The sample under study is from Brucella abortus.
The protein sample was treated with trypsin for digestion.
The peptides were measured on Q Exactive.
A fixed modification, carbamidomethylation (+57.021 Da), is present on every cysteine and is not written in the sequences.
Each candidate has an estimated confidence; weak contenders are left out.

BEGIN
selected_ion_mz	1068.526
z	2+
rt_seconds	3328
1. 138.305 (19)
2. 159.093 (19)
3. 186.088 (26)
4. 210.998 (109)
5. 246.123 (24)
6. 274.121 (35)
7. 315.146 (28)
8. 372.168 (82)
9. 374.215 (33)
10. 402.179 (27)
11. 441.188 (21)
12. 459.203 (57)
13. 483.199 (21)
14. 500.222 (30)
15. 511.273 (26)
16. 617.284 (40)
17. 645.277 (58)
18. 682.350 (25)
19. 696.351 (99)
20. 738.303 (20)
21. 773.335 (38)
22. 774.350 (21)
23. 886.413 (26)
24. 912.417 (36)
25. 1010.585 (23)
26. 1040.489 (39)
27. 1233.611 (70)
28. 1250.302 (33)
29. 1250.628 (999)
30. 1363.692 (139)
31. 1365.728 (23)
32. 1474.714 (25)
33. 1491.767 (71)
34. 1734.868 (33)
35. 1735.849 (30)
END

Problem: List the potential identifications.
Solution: SWQGWQIPIQTDNAHGAAR, 0.99

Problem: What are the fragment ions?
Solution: 159.093 immonium W, 186.088 internal QG, 246.123 a2, 274.121 b2, 315.146 internal WQ, 372.168 internal WQG, 374.215 y4, 402.179 b3, 441.188 b4-18, 459.203 b4, 500.222 internal QGWQ, 511.273 y5, 617.284 a5, 645.277 b5, 682.350 y13^2, 696.351 y7, 773.335 b6, 886.413 b7, 912.417 y9, 1040.489 y10, 1233.611 y12-17, 1250.628 y12, 1363.692 y13, 1474.714 y14-17, 1491.767 y14, 1734.868 y16

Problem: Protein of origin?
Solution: Aspartokinase (BruAb1_1850, Q57B20), residues 101 to 119.

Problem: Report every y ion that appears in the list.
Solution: y4, y5, y7, y9, y10, y12, y13, y14 and y16.

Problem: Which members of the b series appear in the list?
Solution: b2, b3, b4, b5, b6 and b7.

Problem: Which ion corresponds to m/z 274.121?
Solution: m/z 274.121 is identified as b2, representing the first 2 residues (SW), charge 1+.